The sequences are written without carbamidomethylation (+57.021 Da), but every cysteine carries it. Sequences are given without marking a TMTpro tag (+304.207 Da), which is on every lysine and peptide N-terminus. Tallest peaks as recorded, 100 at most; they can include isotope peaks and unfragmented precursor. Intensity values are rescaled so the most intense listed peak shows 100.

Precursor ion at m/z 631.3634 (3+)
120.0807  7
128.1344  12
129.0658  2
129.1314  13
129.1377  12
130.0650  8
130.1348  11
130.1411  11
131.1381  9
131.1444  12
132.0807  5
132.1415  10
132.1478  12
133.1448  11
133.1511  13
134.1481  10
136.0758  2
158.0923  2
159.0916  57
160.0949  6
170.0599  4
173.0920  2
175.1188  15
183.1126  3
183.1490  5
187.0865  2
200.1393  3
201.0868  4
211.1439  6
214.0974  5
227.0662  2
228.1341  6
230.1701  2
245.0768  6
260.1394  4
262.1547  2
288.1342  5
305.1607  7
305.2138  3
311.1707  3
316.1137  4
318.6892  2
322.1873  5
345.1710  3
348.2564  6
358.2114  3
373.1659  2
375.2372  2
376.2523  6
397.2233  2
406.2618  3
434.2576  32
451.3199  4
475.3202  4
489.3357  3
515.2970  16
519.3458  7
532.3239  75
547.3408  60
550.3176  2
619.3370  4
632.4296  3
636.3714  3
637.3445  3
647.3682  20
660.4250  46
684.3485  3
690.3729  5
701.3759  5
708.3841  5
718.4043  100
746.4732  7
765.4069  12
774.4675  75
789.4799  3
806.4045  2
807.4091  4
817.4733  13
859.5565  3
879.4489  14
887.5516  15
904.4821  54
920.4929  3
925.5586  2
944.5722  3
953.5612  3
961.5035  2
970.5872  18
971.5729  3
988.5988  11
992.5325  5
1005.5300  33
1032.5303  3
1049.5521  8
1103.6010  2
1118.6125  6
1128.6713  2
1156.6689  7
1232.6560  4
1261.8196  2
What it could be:
1. EILNLTWWPLFR (99%)
Formula: C87[13C]7H139N19[15N]2O20
Mass error: +0.2 ppm
Neutral mass: 1891.068 Da
Residues whose order the peaks leave open: P9-L10
Peak assignments: 120.0807 (F immonium); 128.1344 (reporter ion); 129.1314 (reporter ion); 129.1377 (reporter ion); 130.1348 (reporter ion); 130.1411 (reporter ion); 131.1381 (reporter ion); 131.1444 (reporter ion); 132.1415 (reporter ion); 132.1478 (reporter ion); 133.1448 (reporter ion); 133.1511 (reporter ion); 134.1481 (reporter ion); 158.0923 (y1-NH3); 159.0916 (W immonium); 160.0949 (W immonium M+1); 175.1188 (y1); 183.1490 (PL-CO internal); 200.1393 (LN-CO internal); 211.1439 (PL internal); 228.1341 (LN internal); 260.1394 (TW-CO internal); 288.1342 (TW internal); 305.1607 (y2-NH3); 305.2138 (cleaved tag); 322.1873 (y2); 345.1710 (WW-CO internal); 358.2114 (PLF internal); 373.1659 (WW internal); 397.2233 (WPL internal); 406.2618 (a1); 434.2576 (b1); 515.2970 (y4-NH3); 519.3458 (a2); 532.3239 (y4); 547.3408 (b2); 660.4250 (b3); 701.3759 (y5-NH3); 718.4043 (y5); 746.4732 (a4); 774.4675 (b4); 859.5565 (a5); 887.5516 (b5); 904.4821 (y6); 970.5872 (b6-H2O); 971.5729 (b6-NH3); 988.5988 (b6); 1005.5300 (y7); 1118.6125 (y8); 1156.6689 (b7-H2O); 1232.6560 (y9)

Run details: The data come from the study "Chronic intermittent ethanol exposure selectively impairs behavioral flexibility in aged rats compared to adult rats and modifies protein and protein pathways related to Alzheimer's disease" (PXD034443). Species sampled: Rattus norvegicus. Sample details: material: hippocampus; time: aged (70 weeks old at start); tmt mix: ethanol gavage and water gavage rats; fraction: 17. The digest was prepared with trypsin. The spectra were recorded on Q Exactive HF.